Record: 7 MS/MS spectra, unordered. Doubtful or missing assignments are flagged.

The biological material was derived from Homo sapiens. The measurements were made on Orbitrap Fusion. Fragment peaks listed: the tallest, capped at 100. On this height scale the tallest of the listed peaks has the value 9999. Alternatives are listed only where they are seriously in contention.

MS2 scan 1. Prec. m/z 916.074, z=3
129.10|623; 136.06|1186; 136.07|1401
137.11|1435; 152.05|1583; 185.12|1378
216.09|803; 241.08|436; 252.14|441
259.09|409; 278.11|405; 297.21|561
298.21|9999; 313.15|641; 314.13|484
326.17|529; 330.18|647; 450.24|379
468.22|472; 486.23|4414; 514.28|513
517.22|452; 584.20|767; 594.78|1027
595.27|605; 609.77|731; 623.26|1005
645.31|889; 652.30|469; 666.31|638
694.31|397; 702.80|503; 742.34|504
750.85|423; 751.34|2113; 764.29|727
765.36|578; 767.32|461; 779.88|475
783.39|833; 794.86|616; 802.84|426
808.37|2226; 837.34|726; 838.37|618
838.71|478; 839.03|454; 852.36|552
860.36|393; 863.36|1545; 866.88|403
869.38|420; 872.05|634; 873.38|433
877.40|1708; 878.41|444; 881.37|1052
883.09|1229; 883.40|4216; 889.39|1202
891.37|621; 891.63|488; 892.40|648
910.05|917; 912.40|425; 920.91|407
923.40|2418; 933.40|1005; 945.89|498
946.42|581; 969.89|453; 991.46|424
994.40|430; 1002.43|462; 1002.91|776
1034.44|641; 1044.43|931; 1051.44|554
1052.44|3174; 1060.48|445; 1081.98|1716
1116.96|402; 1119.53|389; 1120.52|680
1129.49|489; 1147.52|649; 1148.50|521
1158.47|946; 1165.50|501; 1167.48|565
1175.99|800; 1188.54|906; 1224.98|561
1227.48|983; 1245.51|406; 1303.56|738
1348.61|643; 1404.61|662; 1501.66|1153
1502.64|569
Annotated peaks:
- y1 +R[Label:13C(6)15N(4)], 185.12
- y2 +L, 298.21
- y4 +TD, 514.28
- y5 +M, 645.31
- y6 +Y, 808.37
- y7 +D, 923.40
- y8 +E, 1052.44
- y9 +K[Label:13C(6)15N(2)], 1188.54
- y9^2, 594.78
- y10 +D, 1303.56
- y10^2, 652.30
- y11 +T, 1404.61
- y11^2, 702.80
- y12 +P, 1501.66
- y12^2, 751.34
- y13^2 +S, 794.86
- y15^2 +YN, 933.40
- y18^2 +PTV, 1081.98
- y19^2 +S[Phospho], 1165.50
- b2 +YR[Label:13C(6)15N(4)], 330.18
- b4 +SS[Phospho], 584.20
- b7 +PTV, 881.37
- b8 +Y, 1044.43
- b9 +N, 1158.47
- b10 +S, 1245.51
- b10^2, 623.26
- b15^2, 912.40
- b16^2 +D, 969.89
- b17^2 +Y, 1051.44
- b18^2 +M, 1116.96
- b19^2 +T, 1167.48
- b20^2 +D, 1224.98
- y8-H2O, 1034.44
- y11-NH3^2, 694.31
- y12-H2O^2, 742.34
- b2-NH3, 313.15
- b4-H3PO4, 486.23
- b6-H2O, 764.29
- b7-H3PO4, 783.39
- b7-H2O, 863.36
- b8-H3PO4, 946.42
- b9-H3PO4, 1060.48
- b10-H3PO4, 1147.52
- b10-H2O, 1227.48
- b16-H3PO4^2, 920.91
- b17-H3PO4^2, 1002.43
- b20-H3PO4^2, 1175.99
- precursor-H3PO4^3, 883.40
- precursor-H2O^3, 910.05
- internal DK[Label:13C(6)15N(2)], 252.14
- internal YN, 278.11
- internal PTD, 314.13
- internal PTDK[Label:13C(6)15N(2)], 450.24
- immonium Y, 136.07
- y9^2 iso1, 595.27
- y12 iso1, 1502.64
First choice: YR[Label:13C(6)15N(4)]SS[Phospho]PTVYNSPTDK[Label:13C(6)15N(2)]EDYMTDLR[Label:13C(6)15N(4)] (85%); alternatively YR[Label:13C(6)15N(4)]S[Phospho]SPTVYNSPTDK[Label:13C(6)15N(2)]EDYMTDLR[Label:13C(6)15N(4)] (15%)
These differ only in where the modification sits.
Theoretical neutral mass: 2745.1988 Da
Explained intensity: 69%
Bond coverage: 18 of 21
Taxon: Homo sapiens
Order not shown by the fragments: Y1-R2, P5-V7

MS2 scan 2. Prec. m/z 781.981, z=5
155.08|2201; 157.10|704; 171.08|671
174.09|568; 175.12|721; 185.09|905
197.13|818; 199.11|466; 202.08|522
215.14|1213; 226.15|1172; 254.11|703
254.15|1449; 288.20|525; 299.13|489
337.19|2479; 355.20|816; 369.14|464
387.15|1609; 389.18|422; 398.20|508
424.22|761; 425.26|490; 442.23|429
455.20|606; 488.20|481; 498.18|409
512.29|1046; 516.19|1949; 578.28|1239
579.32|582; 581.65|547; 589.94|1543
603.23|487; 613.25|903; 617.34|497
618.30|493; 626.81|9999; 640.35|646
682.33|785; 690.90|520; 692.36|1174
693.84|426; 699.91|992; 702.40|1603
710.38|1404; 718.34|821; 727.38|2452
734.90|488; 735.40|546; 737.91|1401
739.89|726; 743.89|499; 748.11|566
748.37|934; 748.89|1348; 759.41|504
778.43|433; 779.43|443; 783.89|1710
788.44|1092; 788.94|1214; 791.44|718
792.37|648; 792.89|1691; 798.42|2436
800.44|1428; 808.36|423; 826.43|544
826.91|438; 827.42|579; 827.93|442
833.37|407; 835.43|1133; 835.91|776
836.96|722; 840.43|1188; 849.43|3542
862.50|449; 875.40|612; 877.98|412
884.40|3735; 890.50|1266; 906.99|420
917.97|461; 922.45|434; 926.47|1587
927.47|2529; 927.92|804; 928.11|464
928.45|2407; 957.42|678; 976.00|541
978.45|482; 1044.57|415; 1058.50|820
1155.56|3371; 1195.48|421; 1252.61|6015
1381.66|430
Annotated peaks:
- y1 +R, 175.12
- y2 +L, 288.20
- y3 +H, 425.26
- y4 +S, 512.29
- y5 +Q, 640.35
- y6 +S, 727.38
- y7 +A, 798.42
- y8 +E, 927.47
- y9 +M, 1058.50
- y10 +P, 1155.56
- y10^2, 578.28
- y11 +P, 1252.61
- y11^2, 626.81
- y12 +E, 1381.66
- y14^2 +SD, 792.37
- y16^2 +PS, 884.40
- y16^3, 589.94
- y17^2 +S, 927.92
- y18^2 +T, 978.45
- b2 +NS, 202.08
- b3 +P, 299.13
- b4 +V, 398.20
- b7 +TKT[Phospho], 808.36
- b12^2, 693.84
- b14^2 +PT, 792.89
- b15^2 +I, 849.43
- b17^2 +PG, 926.47
- b18^2 +V, 976.00
- y6-H2O^2, 355.20
- y11-NH3^2, 618.30
- y12-H2O^2, 682.33
- y16-H2O^2, 875.40
- b7-H3PO4, 710.38
- b14-H3PO4^2, 743.89
- b14-H2O^2, 783.89
- b15-H3PO4^2, 800.44
- b15-H2O^2, 840.43
- b17-NH3^2, 917.97
- a2, 174.09
- internal PG, 155.08
- internal GV, 157.10
- internal SP, 185.09
- internal PV, 197.13
- internal PT, 199.11
- internal TI, 215.14
- internal PGV, 254.15
- internal PSSD, 387.15
- internal PGVTS, 442.23
- internal EPPM, 455.20
- internal PSSDE, 516.19
- internal PPRDL, 579.32
- internal PSSDEP, 613.25
First choice: NSPVTKT[Phospho]PPRDLPTIPGVTSPSSDEPPMEASQSHLR (55%); alternatively NSPVT[Phospho]KTPPRDLPTIPGVTSPSSDEPPMEASQSHLR (25%); alternatively NS[Phospho]PVTKTPPRDLPTIPGVTSPSSDEPPMEASQSHLR (15%)
These differ only in where the modification sits.
Taxon: Homo sapiens

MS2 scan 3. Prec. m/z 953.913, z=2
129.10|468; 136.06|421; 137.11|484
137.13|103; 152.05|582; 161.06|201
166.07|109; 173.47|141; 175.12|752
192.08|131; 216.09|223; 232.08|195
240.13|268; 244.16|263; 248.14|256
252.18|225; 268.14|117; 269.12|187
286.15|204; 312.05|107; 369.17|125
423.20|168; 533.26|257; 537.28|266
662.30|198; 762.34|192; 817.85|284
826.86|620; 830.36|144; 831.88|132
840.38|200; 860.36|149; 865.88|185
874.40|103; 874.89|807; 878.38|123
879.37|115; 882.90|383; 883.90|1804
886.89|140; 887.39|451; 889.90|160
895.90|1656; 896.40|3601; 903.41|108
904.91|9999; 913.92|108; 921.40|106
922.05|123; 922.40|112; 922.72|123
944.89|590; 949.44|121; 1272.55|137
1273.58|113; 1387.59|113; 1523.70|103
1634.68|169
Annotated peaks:
- y1 +R, 175.12
- y4 +TQE, 533.26
- y5 +E, 662.30
- y7 +SE, 878.38
- b2 +ER, 286.15
- b3 +H, 423.20
- y7-H2O, 860.36
- y12-H3PO4, 1523.70
- y12-H3PO4^2, 762.34
- y13-H3PO4^2, 840.38
- b2-H2O, 268.14
- b2-NH3, 269.12
- b13-H3PO4, 1634.68
- b13-H3PO4^2, 817.85
- precursor-H3PO4^2, 904.91
- precursor-H2O^2, 944.89
First choice: ERHPS[Phospho]WRSEETQER (55%); alternatively ERHPSWRS[Phospho]EETQER (40%)
These differ only in where the modification sits.
Taxon: Homo sapiens

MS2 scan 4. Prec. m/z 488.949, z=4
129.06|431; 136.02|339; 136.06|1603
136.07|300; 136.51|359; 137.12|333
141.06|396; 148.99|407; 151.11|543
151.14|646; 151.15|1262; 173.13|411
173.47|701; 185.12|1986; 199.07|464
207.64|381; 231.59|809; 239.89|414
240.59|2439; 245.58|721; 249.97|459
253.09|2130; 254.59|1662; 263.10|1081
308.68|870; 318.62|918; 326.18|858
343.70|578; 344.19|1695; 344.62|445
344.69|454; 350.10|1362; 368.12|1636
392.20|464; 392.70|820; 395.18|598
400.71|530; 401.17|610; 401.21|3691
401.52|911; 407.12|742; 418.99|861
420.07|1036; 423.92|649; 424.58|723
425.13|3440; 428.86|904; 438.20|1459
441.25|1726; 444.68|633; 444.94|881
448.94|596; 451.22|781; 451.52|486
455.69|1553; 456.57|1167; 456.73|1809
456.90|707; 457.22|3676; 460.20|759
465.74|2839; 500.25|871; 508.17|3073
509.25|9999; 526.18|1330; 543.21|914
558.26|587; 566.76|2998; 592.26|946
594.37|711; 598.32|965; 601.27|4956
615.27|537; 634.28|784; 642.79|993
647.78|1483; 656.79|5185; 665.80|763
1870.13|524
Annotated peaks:
- y1 +R[Label:13C(6)15N(4)], 185.12
- y5^2, 308.68
- y6^2 +A, 344.19
- y7^2 +N, 401.21
- y8^2 +E, 465.74
- y9^2 +S, 509.25
- y10^2 +D, 566.76
- b2 +HD, 253.09
- b3 +D, 368.12
- b4 +G, 425.13
- b5 +T, 526.18
- y7-NH3^2, 392.70
- y8-H2O^2, 456.73
- y8-NH3^2, 457.22
- y9-H2O^2, 500.25
- y10-NH3^2, 558.26
- y11-H3PO4^2, 601.27
- b3-H2O, 350.10
- b4-H2O, 407.12
- b5-H2O, 508.17
- b5-H2O^2, 254.59
- b6-H2O^2, 318.62
- internal AG, 129.06
- y6^2 iso1, 344.69
First choice: HDDGTQS[Phospho]DSENAGAHR[Label:13C(6)15N(4)]R[Label:13C(6)15N(4)] (95%)
Theoretical neutral mass: 1951.7673 Da
Explained intensity: 53%
Bond coverage: 11 of 16
Taxon: Homo sapiens
Order not shown by the fragments: H1-D2, Q6-S7, G13-R16

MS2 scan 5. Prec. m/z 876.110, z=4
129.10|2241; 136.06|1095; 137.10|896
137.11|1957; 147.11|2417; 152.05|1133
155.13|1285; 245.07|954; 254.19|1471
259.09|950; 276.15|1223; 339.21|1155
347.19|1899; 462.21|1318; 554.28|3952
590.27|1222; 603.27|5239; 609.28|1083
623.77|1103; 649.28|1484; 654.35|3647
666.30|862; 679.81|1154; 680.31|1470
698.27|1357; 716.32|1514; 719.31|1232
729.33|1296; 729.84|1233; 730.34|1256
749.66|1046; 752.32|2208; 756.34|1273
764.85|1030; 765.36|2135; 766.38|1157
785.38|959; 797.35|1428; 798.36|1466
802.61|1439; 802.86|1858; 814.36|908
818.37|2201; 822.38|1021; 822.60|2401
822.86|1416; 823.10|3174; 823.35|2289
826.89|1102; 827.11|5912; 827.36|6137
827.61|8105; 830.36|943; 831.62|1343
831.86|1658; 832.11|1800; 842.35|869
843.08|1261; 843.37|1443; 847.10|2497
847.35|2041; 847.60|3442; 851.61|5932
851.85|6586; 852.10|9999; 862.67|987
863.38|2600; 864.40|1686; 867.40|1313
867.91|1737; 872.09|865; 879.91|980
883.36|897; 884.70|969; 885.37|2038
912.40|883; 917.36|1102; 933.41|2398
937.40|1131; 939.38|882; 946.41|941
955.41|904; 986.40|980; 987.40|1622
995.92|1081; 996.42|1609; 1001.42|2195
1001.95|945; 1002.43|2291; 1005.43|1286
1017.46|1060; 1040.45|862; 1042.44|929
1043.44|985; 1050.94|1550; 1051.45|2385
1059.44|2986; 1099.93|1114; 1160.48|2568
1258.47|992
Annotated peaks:
- y1 +K, 147.11
- y2 +E, 276.15
- y3 +A, 347.19
- y4 +D, 462.21
- y5 +Q, 590.27
- y6 +E, 719.31
- y7 +V, 818.37
- y8 +D, 933.41
- y11 +TGS[Phospho], 1258.47
- y12^2 +H, 698.27
- y20^2, 1099.93
- b6, 752.32
- b7 +M, 883.36
- b15^2, 917.36
- y1-H2O, 129.10
- y9-H3PO4, 1002.43
- y10-H3PO4, 1059.44
- y11-H3PO4, 1160.48
- y12-H3PO4^2, 649.28
- y20-H3PO4^2, 1050.94
- b3-H3PO4, 339.21
- b6-H3PO4, 654.35
- b7-H3PO4, 785.38
- b10-H3PO4^2, 603.27
- b17-H3PO4^2, 955.41
- precursor-H3PO4^4, 851.61
- precursor-H3PO4^4 iso1, 851.85
- precursor-H3PO4^4 iso2, 852.10
- y20-H3PO4^2 iso1, 1051.45
First choice: RIS[Phospho]LSDMPRS[Phospho]PMSTNSSVHTGS[Phospho]DVEQDAEK (65%); alternatively RISLS[Phospho]DMPRS[Phospho]PMSTNSSVHTGS[Phospho]DVEQDAEK (25%)
These differ only in where the modification sits.
Taxon: Homo sapiens

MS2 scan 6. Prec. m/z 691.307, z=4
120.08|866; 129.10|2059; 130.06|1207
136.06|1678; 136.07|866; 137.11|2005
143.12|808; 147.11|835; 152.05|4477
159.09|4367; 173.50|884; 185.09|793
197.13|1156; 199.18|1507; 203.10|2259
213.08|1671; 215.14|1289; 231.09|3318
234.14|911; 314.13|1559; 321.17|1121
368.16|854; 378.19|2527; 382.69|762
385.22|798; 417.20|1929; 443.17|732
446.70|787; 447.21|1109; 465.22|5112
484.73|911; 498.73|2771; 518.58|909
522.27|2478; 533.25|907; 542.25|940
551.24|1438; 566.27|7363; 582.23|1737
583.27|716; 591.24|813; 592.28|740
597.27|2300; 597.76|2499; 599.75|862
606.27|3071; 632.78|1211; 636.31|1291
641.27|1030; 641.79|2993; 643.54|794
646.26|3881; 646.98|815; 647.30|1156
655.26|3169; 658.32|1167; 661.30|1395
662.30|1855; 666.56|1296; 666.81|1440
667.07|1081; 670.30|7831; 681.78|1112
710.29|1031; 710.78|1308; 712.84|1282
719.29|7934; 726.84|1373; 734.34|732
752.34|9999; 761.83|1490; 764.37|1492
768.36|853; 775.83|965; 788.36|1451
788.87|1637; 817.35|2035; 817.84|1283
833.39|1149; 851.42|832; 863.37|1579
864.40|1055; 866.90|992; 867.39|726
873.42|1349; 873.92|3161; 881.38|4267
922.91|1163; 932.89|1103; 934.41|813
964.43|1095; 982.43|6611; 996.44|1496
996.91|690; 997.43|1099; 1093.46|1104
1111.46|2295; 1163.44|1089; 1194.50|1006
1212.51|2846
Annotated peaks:
- y1 +K, 147.11
- y2 +S, 234.14
- y3 +S, 321.17
- y4 +G, 378.19
- y5 +S, 465.22
- y6 +T, 566.27
- y7 +W, 752.34
- y8 +E, 881.38
- y9 +T, 982.43
- y10 +E, 1111.46
- y11 +T, 1212.51
- b3 +RVE, 385.22
- b4 +H, 522.27
- b5 +N, 636.31
- b6 +Q, 764.37
- b6^2, 382.69
- b9^2 +S[Phospho]YS, 591.24
- b10^2 +Q, 655.26
- b12^2 +AG, 719.29
- b13^2 +I, 775.83
- b14^3 +T, 551.24
- y1-H2O, 129.10
- y5-H2O, 447.21
- y7-H2O, 734.34
- y7-NH3^2, 368.16
- y8-H2O, 863.37
- y9-H2O, 964.43
- y10-H2O, 1093.46
- y11-H2O, 1194.50
- y11-H2O^2, 597.76
- b2-NH3^2, 120.08
- b7-H3PO4, 833.39
- b7-H3PO4^2, 417.20
- b8-H3PO4, 996.44
- b8-H3PO4^2, 498.73
- b9-H2O, 1163.44
- b9-H3PO4^2, 542.25
- b9-H2O^2, 582.23
- b10-H3PO4^2, 606.27
- b10-H2O^2, 646.26
- b11-H3PO4^2, 641.79
- b11-H2O^2, 681.78
- b12-H3PO4^2, 670.30
- b12-H2O^2, 710.29
- b12-NH3^2, 710.78
- b13-H3PO4^2, 726.84
- b14-H2O^2, 817.35
- b14-NH3^2, 817.84
- b16-NH3^2, 932.89
- b17-H2O^2, 996.91
- precursor-H3PO4^4, 666.81
- internal IT-H2O, 197.13
- internal TE-CO, 203.10
- internal TE-H2O, 213.08
- internal IT, 215.14
- internal TE, 231.09
- immonium Y, 136.07
- immonium W, 159.09
- precursor-H3PO4^4 iso1, 667.07
- b8-H3PO4 iso1, 997.43
First choice: RVEHNQS[Phospho]YSQAGITETEWTSGSSK (95%); alternatively RVEHNQSYS[Phospho]QAGITETEWTSGSSK (5%)
These differ only in where the modification sits.
Theoretical neutral mass: 2761.1981 Da
Explained intensity: 73%
Bond coverage: 18 of 23
Taxon: Homo sapiens
Order not shown by the fragments: R1-E3, S7-S9, A11-G12

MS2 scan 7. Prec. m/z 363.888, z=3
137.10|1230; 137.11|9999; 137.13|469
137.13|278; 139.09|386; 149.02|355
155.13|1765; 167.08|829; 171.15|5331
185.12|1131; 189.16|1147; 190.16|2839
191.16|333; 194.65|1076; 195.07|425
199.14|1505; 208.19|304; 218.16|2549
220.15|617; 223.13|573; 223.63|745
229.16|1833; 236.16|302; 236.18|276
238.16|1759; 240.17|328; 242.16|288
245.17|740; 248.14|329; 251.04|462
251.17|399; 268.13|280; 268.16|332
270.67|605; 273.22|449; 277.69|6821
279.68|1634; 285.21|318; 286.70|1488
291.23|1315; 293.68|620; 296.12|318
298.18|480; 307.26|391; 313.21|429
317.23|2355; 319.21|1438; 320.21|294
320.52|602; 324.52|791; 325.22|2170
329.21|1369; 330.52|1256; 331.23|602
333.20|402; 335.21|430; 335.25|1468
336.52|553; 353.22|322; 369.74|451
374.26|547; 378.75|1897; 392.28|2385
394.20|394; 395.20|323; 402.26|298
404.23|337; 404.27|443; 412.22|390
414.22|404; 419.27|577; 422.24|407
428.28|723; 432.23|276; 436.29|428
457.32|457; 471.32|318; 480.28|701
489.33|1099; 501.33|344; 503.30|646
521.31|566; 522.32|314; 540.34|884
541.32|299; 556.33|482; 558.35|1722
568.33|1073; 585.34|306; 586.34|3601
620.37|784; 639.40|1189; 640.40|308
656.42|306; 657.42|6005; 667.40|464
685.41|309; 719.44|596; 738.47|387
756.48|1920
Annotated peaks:
- y1 +K[Label:13C(6)15N(2)], 155.13
- y2 +K[Label:13C(6)15N(2)], 291.23
- y3 +T, 392.28
- y4 +P, 489.33
- y4^2, 245.17
- b2 +K[Label:13C(6)15N(2)]V, 236.18
- b3 +V, 335.25
- y1-H2O, 137.11
- y2-H2O, 273.22
- y3-H2O, 374.26
- y4-H2O, 471.32
- y4-H2O^2, 236.16
- y5-H3PO4, 558.35
- y5-H3PO4^2, 279.68
- y6-H3PO4, 657.42
- y6-H3PO4^2, 329.21
- y7-H3PO4, 756.48
- y7-H3PO4^2, 378.75
- y8-H3PO4^2, 428.28
- b8-H3PO4^2, 419.27
- a2, 208.19
- a3, 307.26
- precursor-H3PO4^3, 331.23
- internal PTK[Label:13C(6)15N(2)], 335.21
First choice: K[Label:13C(6)15N(2)]VVVS[Phospho]PTK[Label:13C(6)15N(2)]K[Label:13C(6)15N(2)] (99%)
Theoretical neutral mass: 1088.6421 Da
Explained intensity: 36%
Bond coverage: 6 of 8
Taxon: Homo sapiens
Order not shown by the fragments: K1-V2, V4-S5